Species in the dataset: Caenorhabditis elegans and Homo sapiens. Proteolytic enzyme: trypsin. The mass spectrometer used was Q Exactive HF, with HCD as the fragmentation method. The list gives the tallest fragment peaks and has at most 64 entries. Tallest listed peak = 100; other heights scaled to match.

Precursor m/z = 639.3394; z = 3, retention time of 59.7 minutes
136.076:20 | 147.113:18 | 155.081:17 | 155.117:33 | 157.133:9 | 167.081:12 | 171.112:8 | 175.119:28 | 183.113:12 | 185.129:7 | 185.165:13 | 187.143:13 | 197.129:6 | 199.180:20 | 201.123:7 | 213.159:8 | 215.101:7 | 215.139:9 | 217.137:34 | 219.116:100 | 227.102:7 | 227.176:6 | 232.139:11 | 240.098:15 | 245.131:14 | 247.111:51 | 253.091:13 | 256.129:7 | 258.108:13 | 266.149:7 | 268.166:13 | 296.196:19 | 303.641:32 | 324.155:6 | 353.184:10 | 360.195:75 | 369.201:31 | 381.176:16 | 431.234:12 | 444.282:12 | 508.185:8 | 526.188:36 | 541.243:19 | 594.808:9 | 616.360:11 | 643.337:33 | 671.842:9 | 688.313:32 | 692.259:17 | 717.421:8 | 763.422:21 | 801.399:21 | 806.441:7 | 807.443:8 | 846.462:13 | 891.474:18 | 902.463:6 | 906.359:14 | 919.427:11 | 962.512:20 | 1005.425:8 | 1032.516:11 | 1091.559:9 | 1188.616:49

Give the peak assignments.
175.12 = y1 +R, 232.14 = y2 +G, 431.23 = y4 +AQ, 616.36 = y5 +K[Carbamidomethyl], 763.42 = y6 +F, 891.47 = y7 +Q, 962.51 = y8 +A, 1091.56 = y9 +E, 1188.62 = y10 +P, 594.81 = y10++, 643.34 = y11++ +P, 671.84 = y12++ +G, 247.11 = b2 +M[Oxidation]V, 360.20 = b3 +I, 183.11 = b2-CH4SO, 296.20 = b3-CH4SO, 807.44 = b8-H2O, 219.12 = a2, 155.08 = internal GP, 185.17 = internal VI-CO, 187.14 = internal IT-CO, 197.13 = internal IT-H2O, 199.18 = internal II-CO, 213.16 = internal VI, 215.14 = internal IT, 227.10 = internal PE, 227.18 = internal II, 256.13 = internal TGP, 324.16 = internal PPE, 353.18 = internal TGPP, 381.18 = internal GPPE

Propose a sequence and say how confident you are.
M[Oxidation]VIITGPPEAQFK[Carbamidomethyl]AQGR, 0.90

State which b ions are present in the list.
b2 and b3.

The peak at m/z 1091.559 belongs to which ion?
m/z 1091.559 is labelled y9, which refers to the last 9 residues (EAQFKAQGR), charge 1+.

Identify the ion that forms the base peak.
The annotation at m/z 219.116 is a2, which stands for the first 2 residues (MV), charge 1+, minus CO.

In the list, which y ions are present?
y1, y2, y4, y5, y6, y7, y8, y9, y10, y11 and y12.